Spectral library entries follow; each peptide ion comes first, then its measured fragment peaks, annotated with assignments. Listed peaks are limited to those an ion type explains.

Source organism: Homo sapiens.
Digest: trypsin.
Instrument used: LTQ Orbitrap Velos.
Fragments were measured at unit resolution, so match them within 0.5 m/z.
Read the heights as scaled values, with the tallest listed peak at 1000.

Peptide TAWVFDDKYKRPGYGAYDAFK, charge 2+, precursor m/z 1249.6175
1778.76 ... 112 (y15) | 1664.68 ... 242 (y14 M+1)
1663.60 ... 297 (y14) | 1411.66 ... 180 (b11 M+1)
1410.55 ... 163 (b11) | 1393.73 ... 57 (b11-H2O M+1)
1392.61 ... 166 (b11-H2O) | 1372.53 ... 87 (y12)
1176.51 ... 558 (b20²⁺) | 1163.79 ... 87 (y19²⁺)
1126.35 ... 267 (b9) | 1103.17 ... 164 (b19²⁺)
1088.37 ... 189 (y10) | 1067.63 ... 1000 (b18²⁺)
1021.11 ... 64 (y17²⁺) | 991.45 ... 109 (y9)
889.75 ... 60 (y15²⁺) | 835.12 ... 62 (b7)
817.29 ... 47 (b7-H2O) | 365.20 ... 82 (y3)
Confidence: very strong